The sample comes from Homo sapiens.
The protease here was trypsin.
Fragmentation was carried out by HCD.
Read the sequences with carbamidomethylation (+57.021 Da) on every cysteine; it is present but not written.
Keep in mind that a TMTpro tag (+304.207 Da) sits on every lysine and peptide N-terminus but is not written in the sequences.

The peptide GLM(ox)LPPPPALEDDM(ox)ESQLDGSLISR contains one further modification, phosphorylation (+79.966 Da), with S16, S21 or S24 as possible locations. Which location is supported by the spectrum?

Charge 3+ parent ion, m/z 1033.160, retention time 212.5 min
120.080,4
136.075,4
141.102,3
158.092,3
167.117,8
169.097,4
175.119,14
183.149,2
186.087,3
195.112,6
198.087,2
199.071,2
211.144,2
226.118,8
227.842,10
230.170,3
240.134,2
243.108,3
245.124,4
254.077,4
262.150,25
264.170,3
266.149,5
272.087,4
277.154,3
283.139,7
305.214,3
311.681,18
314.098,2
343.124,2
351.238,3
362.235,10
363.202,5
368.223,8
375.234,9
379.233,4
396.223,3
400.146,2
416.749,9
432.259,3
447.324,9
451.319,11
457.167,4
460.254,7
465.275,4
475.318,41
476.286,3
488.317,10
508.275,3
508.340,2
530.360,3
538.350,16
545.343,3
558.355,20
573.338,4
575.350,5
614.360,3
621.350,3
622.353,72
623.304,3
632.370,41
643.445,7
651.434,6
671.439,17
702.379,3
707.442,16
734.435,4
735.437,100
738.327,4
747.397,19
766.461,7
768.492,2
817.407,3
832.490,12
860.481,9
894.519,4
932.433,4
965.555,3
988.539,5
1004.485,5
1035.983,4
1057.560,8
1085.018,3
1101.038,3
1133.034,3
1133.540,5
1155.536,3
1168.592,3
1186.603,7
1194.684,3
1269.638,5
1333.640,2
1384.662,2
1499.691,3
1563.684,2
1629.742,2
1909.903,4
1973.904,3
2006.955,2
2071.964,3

y6+ at 632.370, y7+ at 747.397 and y8+ at 860.481 can be matched with the modification on S16, but not with it on S21. The evidence from y2+ at 262.150, y6+ at 632.370 and y7+ at 747.397 fits S16 and not S24. Modification site S16, peptide GLM(ox)LPPPPALEDDM(ox)ES(ph)QLDGSLISR.

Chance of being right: 99%
Peak assignments:
141.10  PA-CO internal
158.09  y1-NH3+
167.12  PP-CO internal
169.10  PA internal
175.12  y1+
183.15  LP-CO internal
195.11  PP internal
211.14  LP internal
245.12  y2-NH3+
262.15  y2+
266.15  PPA internal
305.21  tag ion
362.24  b1+
363.20  PPPA internal
375.23  y3+
379.23  PPAL internal
447.32  a2+
460.25  PPPPA internal
475.32  b2+
476.29  PPPAL internal
488.32  y4+
508.28  PPALE internal
558.36  b3-CH4SO+
573.34  PPPPAL internal
575.35  y5+
614.36  y6-H2O+
622.35  b3+
623.30  PPALED internal
632.37  y6+
671.44  b4-CH4SO+
707.44  a4+
735.44  b4+
747.40  y7+
768.49  b5-CH4SO+
832.49  b5+
860.48  y8+
988.54  y9+
1035.98  y19-H3PO4++
1057.56  y10-H3PO4+
1133.03  y21-H3PO4++
1133.54  y21-H3PO4++ M+1
1155.54  y10+
1186.60  y11-H3PO4+
1194.68  b9+
1333.64  y12-H3PO4+
1563.68  y14-H3PO4+
1973.90  y18-H3PO4+